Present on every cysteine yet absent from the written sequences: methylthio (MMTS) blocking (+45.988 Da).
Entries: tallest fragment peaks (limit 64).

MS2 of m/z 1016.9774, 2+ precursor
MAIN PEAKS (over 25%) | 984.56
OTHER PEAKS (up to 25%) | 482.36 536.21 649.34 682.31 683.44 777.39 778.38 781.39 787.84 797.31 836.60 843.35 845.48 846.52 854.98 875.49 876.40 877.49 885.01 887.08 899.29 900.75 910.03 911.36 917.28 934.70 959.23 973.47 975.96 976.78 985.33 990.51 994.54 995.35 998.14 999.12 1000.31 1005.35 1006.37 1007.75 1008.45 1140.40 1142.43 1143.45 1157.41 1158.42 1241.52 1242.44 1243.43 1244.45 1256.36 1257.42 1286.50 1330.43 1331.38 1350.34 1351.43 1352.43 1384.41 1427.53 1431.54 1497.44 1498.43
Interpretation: TLEEETSTHEVQITEMR
Estimated probability: 0.99
Could also be: none
Monoisotopic mass: 2031.9419 Da | Precursor mass error: -0.8 ppm | Bonds covered: 9 of 16 | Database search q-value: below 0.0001 | From protein: Myosin heavy chain, non-muscle (BEMITA_LOCUS4363, A0A9P0CAJ2) | Position in protein: 1181-1197
Interpreted peaks: y4+ (536.21) | y5+ (649.34) | y6+ (777.39) | y6+ 13C (778.38) | y7+ (876.40) | y7+ 13C (877.49) | y8+ (1005.35) | y8+ 13C (1006.37) | parent-H2O++ (1007.75) | y9+ (1142.43) | y9+ 13C (1143.45) | b10+ (1157.41) | b10+ 13C (1158.42) | y10+ (1243.43) | y10+ 13C (1244.45) | b11+ (1256.36) | b11+ 13C (1257.42) | y11+ (1330.43) | y11+ 13C (1331.38) | b12+ (1384.41) | y12+ (1431.54) | b13+ (1497.44) | b13+ 13C (1498.43)

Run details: The material is from Bemisia tabaci. Experimental condition: material: whole adult insects; medium: cotton seedlings. Proteins were subjected to digestion with trypsin. Spectra from LTQ Orbitrap Velos. Low-resolution MS/MS; allow 0.5 m/z on fragment masses.